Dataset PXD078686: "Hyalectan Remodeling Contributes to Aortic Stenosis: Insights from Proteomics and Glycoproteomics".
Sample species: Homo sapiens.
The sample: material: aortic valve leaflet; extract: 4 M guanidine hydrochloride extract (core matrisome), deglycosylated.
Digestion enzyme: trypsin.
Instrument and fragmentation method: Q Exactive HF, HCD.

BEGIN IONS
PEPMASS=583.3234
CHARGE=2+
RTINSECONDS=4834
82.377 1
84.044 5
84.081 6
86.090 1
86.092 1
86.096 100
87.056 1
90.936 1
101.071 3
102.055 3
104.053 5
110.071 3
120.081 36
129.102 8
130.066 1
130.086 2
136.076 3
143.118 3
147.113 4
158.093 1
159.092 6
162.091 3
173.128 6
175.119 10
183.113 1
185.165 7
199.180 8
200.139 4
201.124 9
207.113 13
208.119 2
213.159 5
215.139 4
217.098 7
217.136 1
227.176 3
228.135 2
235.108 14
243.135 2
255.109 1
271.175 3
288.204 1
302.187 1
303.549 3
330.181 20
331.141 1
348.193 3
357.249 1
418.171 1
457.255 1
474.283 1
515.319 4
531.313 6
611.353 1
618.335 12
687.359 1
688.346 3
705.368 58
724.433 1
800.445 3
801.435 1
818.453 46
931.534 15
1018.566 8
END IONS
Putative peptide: FSILSSGWLR
Certainty: 99%
Calculated mass: 1164.6291 Da
Mass error: +2.7 ppm
Explained intensity: 81%
Bonds covered: 8 of 9
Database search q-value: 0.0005
From protein: Matrix-remodeling-associated protein 5 (MXRA5, Q9NR99)
Taxon: Homo sapiens
Order not shown by the fragments: S6-G7
Annotated peaks: 86.096 -> imm(L/I) | 120.081 -> imm(F) | 158.093 -> y(1)-NH3 | 159.092 -> imm(W) | 173.128 -> int. SI-CO | 175.119 -> y(1) | 183.113 -> int. SI-H2O | 199.180 -> int. IL-CO | 201.124 -> int. SI | 207.113 -> a(2) | 208.119 -> a(2) iso1 | 217.098 -> b(2)-H2O | 227.176 -> int. IL | 235.108 -> b(2) | 271.175 -> y(2)-NH3 | 288.204 -> y(2) | 330.181 -> b(3)-H2O | 331.141 -> int. SGW | 348.193 -> b(3) | 418.171 -> int. SSGW | 457.255 -> y(3)-NH3 | 474.283 -> y(3) | 618.335 -> y(5) | 687.359 -> y(6)-H2O | 688.346 -> y(6)-NH3 | 705.368 -> y(6) | 800.445 -> y(7)-H2O | 801.435 -> y(7)-NH3 | 818.453 -> y(7) | 931.534 -> y(8) | 1018.566 -> y(9)